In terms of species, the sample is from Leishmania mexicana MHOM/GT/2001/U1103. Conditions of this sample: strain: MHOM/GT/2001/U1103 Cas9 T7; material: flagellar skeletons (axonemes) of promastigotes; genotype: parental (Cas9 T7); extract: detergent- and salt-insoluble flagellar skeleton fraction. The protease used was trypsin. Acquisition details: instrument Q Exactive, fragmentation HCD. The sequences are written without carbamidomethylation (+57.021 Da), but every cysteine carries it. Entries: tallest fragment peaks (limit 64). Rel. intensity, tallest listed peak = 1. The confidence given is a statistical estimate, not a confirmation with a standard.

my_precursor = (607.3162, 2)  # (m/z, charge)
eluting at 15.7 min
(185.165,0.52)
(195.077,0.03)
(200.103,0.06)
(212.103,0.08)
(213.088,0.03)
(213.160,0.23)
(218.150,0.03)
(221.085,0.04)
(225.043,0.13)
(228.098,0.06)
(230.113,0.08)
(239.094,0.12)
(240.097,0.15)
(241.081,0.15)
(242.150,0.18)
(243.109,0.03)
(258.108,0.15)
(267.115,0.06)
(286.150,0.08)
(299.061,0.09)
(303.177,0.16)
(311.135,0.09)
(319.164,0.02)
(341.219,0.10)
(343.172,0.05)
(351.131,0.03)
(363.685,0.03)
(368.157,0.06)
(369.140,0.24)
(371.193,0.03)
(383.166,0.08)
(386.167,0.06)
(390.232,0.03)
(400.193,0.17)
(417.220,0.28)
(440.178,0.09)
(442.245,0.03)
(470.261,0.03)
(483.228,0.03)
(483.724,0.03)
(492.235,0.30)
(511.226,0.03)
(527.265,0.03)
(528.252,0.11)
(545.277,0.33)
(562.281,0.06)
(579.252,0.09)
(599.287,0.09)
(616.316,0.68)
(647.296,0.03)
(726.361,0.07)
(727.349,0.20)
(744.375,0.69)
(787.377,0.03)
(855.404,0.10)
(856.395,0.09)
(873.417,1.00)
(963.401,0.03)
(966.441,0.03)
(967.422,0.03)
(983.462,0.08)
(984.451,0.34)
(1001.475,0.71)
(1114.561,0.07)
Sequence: VLQEQAQNQR
Confidence: 99%
Calculated monoisotopic mass: 1212.6211 Da | Precursor error: -2.7 ppm | Intensity explained: 79% | Bond coverage: 8 of 9 | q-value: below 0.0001 | Neutral mass: 1212.618 Da | Residues the ladder does not order: Q9-R10
Assigned peaks: y7 at 873.417, y8 at 1001.475, y6 at 744.375, y5 at 616.316, a2 at 185.165, y8-17 at 984.451, y4 at 545.277, y8-18^2+ at 492.235, y3 at 417.220, b2 at 213.160, y6-17 at 727.349, internal-LQ at 242.150, y3-17 at 400.193, y2 at 303.177, internal-QE at 258.108, internal-QE-18 at 240.097, y4-17 at 528.252, b3 at 341.219, y7-18 at 855.404, y7-17 at 856.395, y5-17 at 599.287, internal-QE-28 at 230.113, y8-18 at 983.462, y2-17 at 286.150, y9 at 1114.561, internal-QEQ-18 at 368.157, internal-QEQ at 386.167, internal-QA at 200.103, internal-LQE at 371.193, internal-QN at 243.109, y4-18 at 527.265, b4 at 470.261